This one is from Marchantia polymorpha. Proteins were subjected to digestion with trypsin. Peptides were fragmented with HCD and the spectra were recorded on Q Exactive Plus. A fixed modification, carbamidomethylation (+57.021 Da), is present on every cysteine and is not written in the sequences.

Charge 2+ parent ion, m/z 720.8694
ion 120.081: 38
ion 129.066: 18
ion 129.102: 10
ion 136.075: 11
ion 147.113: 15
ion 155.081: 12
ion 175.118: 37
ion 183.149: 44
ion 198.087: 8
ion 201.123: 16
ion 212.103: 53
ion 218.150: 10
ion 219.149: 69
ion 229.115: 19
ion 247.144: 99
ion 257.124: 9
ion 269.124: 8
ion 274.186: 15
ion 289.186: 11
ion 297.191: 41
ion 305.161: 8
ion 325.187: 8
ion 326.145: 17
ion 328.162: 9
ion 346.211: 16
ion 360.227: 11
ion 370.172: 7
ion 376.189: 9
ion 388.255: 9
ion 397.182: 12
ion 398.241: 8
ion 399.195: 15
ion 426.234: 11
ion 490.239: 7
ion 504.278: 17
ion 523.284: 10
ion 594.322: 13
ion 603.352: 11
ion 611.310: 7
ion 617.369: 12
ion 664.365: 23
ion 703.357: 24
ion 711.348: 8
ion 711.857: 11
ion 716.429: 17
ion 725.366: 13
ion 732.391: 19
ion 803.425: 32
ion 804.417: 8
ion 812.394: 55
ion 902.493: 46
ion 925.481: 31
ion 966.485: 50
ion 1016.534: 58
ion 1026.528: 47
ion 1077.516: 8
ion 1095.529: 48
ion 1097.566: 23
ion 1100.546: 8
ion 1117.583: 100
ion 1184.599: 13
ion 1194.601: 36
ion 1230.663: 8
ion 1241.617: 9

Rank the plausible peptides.
VFVEYADTQGAIK
Certainty: 0.99

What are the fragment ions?
147.113  y1
388.255  y4
732.391  y7
803.425  y8
966.485  y9
1095.529  y10
1194.601  y11
247.144  b2
346.211  b3
129.102  y1-H2O
1077.516  y10-H2O
219.149  a2
376.189  int FVE
120.081  imm F
136.075  imm Y
Apparently also in the isolation window: AGAGSATLSMAYAAAK (2+, m/z 720.86): b2 129.066, y2 218.150, b4 257.124, y3 289.186, y4 360.227, y5 523.284, y6 594.322, y7 725.366, y8 812.394, y9 925.481, y10 1026.528, y11 1097.566, y12 1184.599, y13 1241.617